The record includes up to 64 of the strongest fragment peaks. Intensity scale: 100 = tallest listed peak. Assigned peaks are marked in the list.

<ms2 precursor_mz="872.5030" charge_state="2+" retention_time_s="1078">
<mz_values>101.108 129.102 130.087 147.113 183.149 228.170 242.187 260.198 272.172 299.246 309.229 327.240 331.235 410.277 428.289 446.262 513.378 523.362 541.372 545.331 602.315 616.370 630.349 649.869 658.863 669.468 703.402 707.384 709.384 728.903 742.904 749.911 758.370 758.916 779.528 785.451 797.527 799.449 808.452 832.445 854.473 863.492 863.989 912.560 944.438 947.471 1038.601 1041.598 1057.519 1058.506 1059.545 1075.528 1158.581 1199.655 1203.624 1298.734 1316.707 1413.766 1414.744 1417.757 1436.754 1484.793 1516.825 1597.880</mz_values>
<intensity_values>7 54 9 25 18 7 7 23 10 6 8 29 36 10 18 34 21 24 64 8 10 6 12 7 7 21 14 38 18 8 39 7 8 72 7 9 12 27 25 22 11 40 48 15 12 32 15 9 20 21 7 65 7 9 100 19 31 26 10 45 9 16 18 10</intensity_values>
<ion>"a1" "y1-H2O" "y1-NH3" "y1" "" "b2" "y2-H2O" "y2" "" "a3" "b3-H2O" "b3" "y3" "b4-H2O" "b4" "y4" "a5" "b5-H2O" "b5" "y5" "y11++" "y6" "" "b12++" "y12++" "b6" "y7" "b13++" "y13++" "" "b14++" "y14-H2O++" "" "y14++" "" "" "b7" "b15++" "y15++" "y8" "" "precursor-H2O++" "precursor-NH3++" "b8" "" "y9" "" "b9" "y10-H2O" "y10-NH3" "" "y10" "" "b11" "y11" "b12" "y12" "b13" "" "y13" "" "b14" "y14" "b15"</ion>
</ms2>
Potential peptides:
  KVVTIKQDESAVDALK (confidence 0.99)
Mods: none | Formula: C76H134N20O26 | Precursor mass error: +7.8 ppm | Intensity explained: 90% | Backbone bonds with an ion: 15 of 15

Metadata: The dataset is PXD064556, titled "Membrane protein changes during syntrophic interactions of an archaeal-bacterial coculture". Species in the dataset: Nitratidesulfovibrio vulgaris str. Hildenborough and Methanococcus maripaludis S2. Experimental condition: treatment: monoculture; material: whole cells; medium: CCMA medium, anaerobic, 37 °C; time: stationary phase. enzyme=trypsin. Tandem mass spectra were obtained on Orbitrap Exploris 480 by means of HCD fragmentation.